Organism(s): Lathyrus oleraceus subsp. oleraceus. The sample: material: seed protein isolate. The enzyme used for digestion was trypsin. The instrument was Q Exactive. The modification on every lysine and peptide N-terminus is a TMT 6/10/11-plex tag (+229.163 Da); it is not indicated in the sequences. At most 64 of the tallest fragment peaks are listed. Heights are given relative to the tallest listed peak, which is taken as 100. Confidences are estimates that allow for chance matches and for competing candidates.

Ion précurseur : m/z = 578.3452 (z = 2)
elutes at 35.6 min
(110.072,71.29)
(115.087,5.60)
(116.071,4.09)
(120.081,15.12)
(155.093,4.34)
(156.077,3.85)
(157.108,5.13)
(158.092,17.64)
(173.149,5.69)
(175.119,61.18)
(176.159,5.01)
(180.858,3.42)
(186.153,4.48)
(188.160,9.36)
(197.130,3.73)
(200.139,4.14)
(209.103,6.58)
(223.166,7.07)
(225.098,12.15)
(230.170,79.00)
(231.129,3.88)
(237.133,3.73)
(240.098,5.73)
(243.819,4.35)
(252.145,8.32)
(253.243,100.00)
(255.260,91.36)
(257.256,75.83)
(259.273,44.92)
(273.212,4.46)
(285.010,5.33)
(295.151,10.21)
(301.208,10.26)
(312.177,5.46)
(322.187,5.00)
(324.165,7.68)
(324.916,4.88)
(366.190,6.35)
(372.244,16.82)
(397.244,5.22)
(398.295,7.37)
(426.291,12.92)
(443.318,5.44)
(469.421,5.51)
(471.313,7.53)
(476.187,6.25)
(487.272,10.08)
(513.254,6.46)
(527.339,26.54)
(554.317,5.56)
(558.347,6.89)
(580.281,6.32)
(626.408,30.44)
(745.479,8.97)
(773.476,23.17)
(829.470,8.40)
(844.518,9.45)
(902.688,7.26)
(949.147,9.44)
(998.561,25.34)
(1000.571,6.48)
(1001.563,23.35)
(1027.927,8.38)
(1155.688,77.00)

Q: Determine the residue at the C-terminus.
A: Arginine (R)

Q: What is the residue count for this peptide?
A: The peptide has 8 residues.

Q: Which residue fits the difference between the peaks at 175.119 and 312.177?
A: Measured gap 137.058 versus residue mass 137.059: a match to histidine (H).

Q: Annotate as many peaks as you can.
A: 175.12 (y1 +R), 312.18 (y2 +H), 829.47 (y7), 426.29 (b2 +PV), 527.34 (b3 +T), 626.41 (b4 +V), 773.48 (b5 +F), 844.52 (b6 +A), 157.11 (y1-H2O), 158.09 (y1-NH3), 295.15 (y2-NH3), 366.19 (y3-NH3), 513.25 (y4-NH3), 398.30 (a2), 745.48 (a5), 1155.69 (prec), 110.07 (immonium H), 120.08 (immonium F), 230.17 (whole tag)

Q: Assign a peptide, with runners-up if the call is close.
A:
  PVTVFAHR (confident)

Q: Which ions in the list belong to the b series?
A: b2, b3, b4, b5 and b6.

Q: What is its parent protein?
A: Glyceraldehyde-3-phosphate dehydrogenase, cytosolic (GAPC1, P34922, Pisum sativum), residues 76 to 83; the same sequence is also encoded elsewhere (other genes: 3).

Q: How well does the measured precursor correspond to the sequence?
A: m/z calculated: 578.3454. Resulting error: -0.4 ppm.

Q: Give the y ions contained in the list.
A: y1, y2 and y7.